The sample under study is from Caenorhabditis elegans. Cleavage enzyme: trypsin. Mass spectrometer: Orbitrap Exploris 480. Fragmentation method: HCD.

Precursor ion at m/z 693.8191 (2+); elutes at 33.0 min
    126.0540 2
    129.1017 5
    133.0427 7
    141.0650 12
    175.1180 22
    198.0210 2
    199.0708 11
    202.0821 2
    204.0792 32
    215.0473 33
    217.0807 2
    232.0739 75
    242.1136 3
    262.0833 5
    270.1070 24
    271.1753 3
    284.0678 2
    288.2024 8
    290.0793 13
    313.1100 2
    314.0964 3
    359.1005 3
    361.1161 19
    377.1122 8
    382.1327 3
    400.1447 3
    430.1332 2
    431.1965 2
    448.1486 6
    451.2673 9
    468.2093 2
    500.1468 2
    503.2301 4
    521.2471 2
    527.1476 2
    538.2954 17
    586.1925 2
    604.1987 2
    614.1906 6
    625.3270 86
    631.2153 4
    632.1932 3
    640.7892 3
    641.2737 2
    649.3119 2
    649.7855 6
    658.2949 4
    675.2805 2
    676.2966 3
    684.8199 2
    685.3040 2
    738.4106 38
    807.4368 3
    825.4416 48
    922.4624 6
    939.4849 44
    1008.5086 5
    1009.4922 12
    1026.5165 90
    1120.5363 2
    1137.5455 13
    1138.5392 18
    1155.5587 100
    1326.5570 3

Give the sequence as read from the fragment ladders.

The 2+ precursor ion, m/z 693.8191, has neutral mass 1385.624 Da.

With water plus a proton (19.018) as the starting point, the y ladder from the C-terminus reads:
y1 175.1180: +156.1002 = R
y2 288.2024: +113.0844 = L/I
y3 451.2673: +163.0649 = Y
y4 538.2954: +87.0281 = S
y5 625.3270: +87.0316 = S
y6 738.4106: +113.0836 = L/I
y7 825.4416: +87.0310 = S
y8 939.4849: +114.0433 = N
y9 1026.5165: +87.0316 = S
y10 1155.5587: +129.0422 = E
From the last y ion to the whole peptide (MH+): 231.07 = a gap (could be A + C(+57.02), in either order)

b ions read from the N-terminal end; the starting point is a proton (1.007):
b2 232.0739: +231.0666 = a gap (could be A + C(+57.02), in either order)
b3 361.1161: +129.0422 = E
b4 448.1486: +87.0325 = S

Combined: (231.0666 Da)ESNSLSSYLR. These steps give only the mass of each gap. Each L may be isoleucine.

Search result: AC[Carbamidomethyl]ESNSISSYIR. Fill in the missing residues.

231.0666 Da is AC[Carbamidomethyl], whose residues add up to 231.068.
Peptide mass: 1385.625 Da (calculated).

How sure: 99%
Assignments:
mz,ion
133.0427,C(cam) immonium
175.1180,y1
199.0708,ES-18 internal
202.0821,SN internal
204.0792,a2
217.0807,ES internal
232.0739,b2
262.0833,C[Carbamidomethyl]E-28 internal
271.1753,y2-17
288.2024,y2
290.0793,C[Carbamidomethyl]E internal
359.1005,C[Carbamidomethyl]ES-18 internal
361.1161,b3
377.1122,C[Carbamidomethyl]ES internal
430.1332,b4-18
448.1486,b4
451.2673,y3
538.2954,y4
625.3270,y5
631.2153,b6-18
632.1932,b6-17
649.7855,y11-17^2
658.2949,y11^2
685.3040,precursor-17^2
738.4106,y6
807.4368,y7-18
825.4416,y7
922.4624,y8-17
939.4849,y8
1008.5086,y9-18
1009.4922,y9-17
1026.5165,y9
1137.5455,y10-18
1138.5392,y10-17
1155.5587,y10